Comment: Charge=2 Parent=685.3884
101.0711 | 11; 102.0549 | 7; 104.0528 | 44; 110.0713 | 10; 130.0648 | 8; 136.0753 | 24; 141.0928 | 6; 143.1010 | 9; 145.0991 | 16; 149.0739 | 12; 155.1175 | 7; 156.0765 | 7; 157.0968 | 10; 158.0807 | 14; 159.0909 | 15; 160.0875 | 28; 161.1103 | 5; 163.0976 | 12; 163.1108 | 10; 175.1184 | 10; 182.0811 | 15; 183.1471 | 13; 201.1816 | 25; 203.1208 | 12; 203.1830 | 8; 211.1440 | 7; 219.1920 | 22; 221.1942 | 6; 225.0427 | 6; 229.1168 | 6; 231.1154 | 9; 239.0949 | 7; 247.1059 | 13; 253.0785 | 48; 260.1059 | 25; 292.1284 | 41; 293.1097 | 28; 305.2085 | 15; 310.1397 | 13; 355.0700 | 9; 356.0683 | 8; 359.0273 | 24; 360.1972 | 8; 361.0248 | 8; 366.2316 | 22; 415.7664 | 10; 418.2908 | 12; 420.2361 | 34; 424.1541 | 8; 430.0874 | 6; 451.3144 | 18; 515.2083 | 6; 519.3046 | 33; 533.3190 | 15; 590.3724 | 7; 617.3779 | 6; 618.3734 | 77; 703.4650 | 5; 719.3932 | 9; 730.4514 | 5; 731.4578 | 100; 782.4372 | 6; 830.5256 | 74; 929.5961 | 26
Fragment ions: 182.0811 y1, 310.1397 y2, 420.2361 b1, 519.3046 b2, 618.3734 b3, 731.4578 b4, 830.5256 b5, 929.5961 b6, 292.1284 y2-H2O, 293.1097 y2-NH3, 424.1541 y3-NH3, 590.3724 a3, 703.4650 a4, 203.1208 VM-CO internal, 231.1154 VM internal, 260.1059 MQ internal, 101.0711 immonium Q, 104.0528 immonium M, 136.0753 immonium Y
Peptide: [iTRAQ8plex]-DVVLVVMQY
ID confidence: confident
Chemical formula: C56[13C]7H104N13[15N]O17S | Calculated monoisotopic mass: 1368.7630 Da | Precursor mass error: -0.5 ppm | Matched intensity: 52% | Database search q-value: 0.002 | Precursor neutral mass: 1368.762 Da | Termini: one end was not made by the enzyme | Order not fixed by the main ion series: none

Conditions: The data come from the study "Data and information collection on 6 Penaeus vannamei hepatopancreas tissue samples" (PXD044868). Sample: Penaeus vannamei. Conditions of this sample: material: hepatopancreas; treatment: white spot syndrome virus infection; time: 12 h post infection. Digestion was done with trypsin. What were the spectra measured on? Q Exactive HF.